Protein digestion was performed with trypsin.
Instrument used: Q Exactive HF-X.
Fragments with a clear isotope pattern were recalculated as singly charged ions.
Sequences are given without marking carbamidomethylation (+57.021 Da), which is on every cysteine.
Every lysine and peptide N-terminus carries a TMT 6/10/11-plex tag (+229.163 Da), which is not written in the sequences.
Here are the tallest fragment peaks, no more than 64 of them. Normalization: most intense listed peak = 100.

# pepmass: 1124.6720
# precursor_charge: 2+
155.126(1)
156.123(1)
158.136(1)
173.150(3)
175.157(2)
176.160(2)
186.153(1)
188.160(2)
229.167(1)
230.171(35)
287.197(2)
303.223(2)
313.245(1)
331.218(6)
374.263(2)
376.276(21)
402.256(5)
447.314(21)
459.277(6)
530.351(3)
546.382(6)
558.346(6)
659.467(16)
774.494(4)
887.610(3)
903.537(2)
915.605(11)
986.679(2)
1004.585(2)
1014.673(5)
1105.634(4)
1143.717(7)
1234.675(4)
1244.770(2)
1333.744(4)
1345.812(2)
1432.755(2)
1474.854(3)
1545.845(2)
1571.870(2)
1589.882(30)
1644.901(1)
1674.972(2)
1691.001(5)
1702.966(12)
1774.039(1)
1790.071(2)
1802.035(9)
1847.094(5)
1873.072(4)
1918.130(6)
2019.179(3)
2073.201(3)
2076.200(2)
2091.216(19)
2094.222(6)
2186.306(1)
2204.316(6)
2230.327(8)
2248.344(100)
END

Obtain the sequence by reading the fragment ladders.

Precursor record: m/z 1124.6720 | charge 2+ | neutral mass 2247.329 Da.

y fragments, read from the C-terminus, starting with one water and one proton (19.018):
y1 376.276: +357.258 = K(+229.16)
y2 447.314: +71.038 = A
y3 546.382: +99.068 = V
y4 659.467: +113.085 = L/I
y5 774.494: +115.027 = D
y6 903.537: +129.043 = E
y7 1004.585: +101.048 = T
y8 1105.634: +101.049 = T
y9 1234.675: +129.041 = E
y10 1333.744: +99.069 = V
y11 1691.001: +357.257 = K(+229.16)
y12 1790.071: +99.070 = V
y13 1847.094: +57.023 = G
y14 1918.130: +71.036 = A
Whole peptide (MH+) minus the last y ion: 330.21 = T with the terminal +229.16

b ions, from the N-terminus, starting at a proton (1.007):
b1 331.218: +330.211 = T with the terminal +229.16
b2 402.256: +71.038 = A
b3 459.277: +57.021 = G
b4 558.346: +99.069 = V
b5 915.605: +357.259 = K(+229.16)
b6 1014.673: +99.068 = V
b7 1143.717: +129.044 = E
b8 1244.770: +101.053 = T
b9 1345.812: +101.042 = T
b10 1474.854: +129.042 = E
b11 1589.882: +115.028 = D
b12 1702.966: +113.084 = L/I
b13 1802.035: +99.069 = V
b14 1873.072: +71.037 = A
Taking water and the last b ion from MH+ leaves 357.25 = K(+229.16)

Record: peptide TAGVKVETTEDLVAK, matched; mass 2247.329 Da, calculated. Note that the steps do not separate L from I.

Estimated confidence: almost certain, 99%
Annotated peaks:
- 376.28: y1
- 447.31: y2
- 546.38: y3
- 659.47: y4
- 774.49: y5
- 903.54: y6
- 1004.59: y7
- 1105.63: y8
- 1234.68: y9
- 1333.74: y10
- 1691.00: y11
- 1790.07: y12
- 1847.09: y13
- 1918.13: y14
- 331.22: b1
- 402.26: b2
- 459.28: b3
- 558.35: b4
- 915.61: b5
- 1014.67: b6
- 1143.72: b7
- 1244.77: b8
- 1345.81: b9
- 1474.85: b10
- 1589.88: b11
- 1702.97: b12
- 1802.04: b13
- 1873.07: b14
- 1571.87: b11-H2O
- 303.22: a1
- 374.26: a2
- 530.35: a4
- 887.61: a5
- 986.68: a6
- 1674.97: a12
- 1774.04: a13
- 2248.34: prec
- 230.17: tag ion